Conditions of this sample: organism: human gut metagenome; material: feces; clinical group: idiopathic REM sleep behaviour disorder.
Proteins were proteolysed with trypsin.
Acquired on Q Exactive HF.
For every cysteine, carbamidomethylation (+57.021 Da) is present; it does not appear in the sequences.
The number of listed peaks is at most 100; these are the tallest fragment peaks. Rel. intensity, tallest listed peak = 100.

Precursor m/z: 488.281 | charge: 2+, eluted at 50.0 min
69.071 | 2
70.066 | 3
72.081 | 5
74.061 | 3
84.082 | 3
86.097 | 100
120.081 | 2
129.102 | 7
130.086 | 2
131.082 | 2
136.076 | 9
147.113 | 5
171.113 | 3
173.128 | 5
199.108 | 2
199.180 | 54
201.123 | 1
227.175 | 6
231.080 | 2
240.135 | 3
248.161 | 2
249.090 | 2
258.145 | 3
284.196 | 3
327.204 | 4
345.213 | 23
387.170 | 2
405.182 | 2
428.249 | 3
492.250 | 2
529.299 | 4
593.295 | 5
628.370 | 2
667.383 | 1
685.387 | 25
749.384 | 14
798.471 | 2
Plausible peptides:
1. LIGVTM[+15.9949]PTK [99%]
Modified residues: oxidation on M6
Chemical formula: C43H78N10O13S
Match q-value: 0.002
Measured neutral mass: 974.547 Da
Fragment assignments: 70.066 is P immonium; 72.081 is V immonium; 74.061 is T immonium; 84.082 is K-NH3 immonium; 86.097 is L/I immonium; 129.102 is y1-H2O+; 130.086 is y1-NH3+; 147.113 is y1+; 171.113 is int IG; 173.128 is int VT-CO; 199.108 is int PT; 199.180 is a2+; 201.123 is int VT; 227.175 is b2+; 231.080 is int TM[+15.9949]-H2O; 240.135 is int GVT-H2O; 248.161 is y2+; 249.090 is int TM[+15.9949]; 258.145 is int GVT; 284.196 is b3+; 327.204 is y3-H2O+; 345.213 is y3+; 405.182 is int GVTM[+15.9949]; 428.249 is y4-CH4SO+; 492.250 is y4+; 529.299 is y5-CH4SO+; 593.295 is y5+; 628.370 is y6-CH4SO+; 685.387 is y7-CH4SO+; 749.384 is y7+; 798.471 is y8-CH4SO+